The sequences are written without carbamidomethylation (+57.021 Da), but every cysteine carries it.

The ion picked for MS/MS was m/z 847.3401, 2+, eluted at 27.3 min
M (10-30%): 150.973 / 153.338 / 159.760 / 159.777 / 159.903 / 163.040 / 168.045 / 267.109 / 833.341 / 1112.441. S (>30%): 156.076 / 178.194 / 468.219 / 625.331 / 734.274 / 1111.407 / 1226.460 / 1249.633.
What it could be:
- RMDSEDVYDDPSQH | 90%
PTMs: none | Monoisotopic mass: 1692.6686 Da | Share of listed intensity explained: 54% | Bonds covered: 4 of 13 | From protein: Isoform 5 of Prominin-1 (PROM1, O43490-5) | Protein positions: 812-825 | Observed mass: 1692.666 Da
Peak annotations:
- 156.076: y1
- 1226.460: b10
- 468.219: y4
- 734.274: b6
- 833.341: b7
- 267.109: y2-NH3

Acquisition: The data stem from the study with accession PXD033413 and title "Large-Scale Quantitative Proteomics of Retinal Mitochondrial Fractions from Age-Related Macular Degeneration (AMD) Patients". This one is from Homo sapiens. The sample: material: retinal pigment epithelium, organelle-enriched fraction; clinical group: early AMD (Minnesota Grading System stage 2). The peptides come from proteins digested with trypsin. Acquisition was done on Orbitrap Fusion Lumos.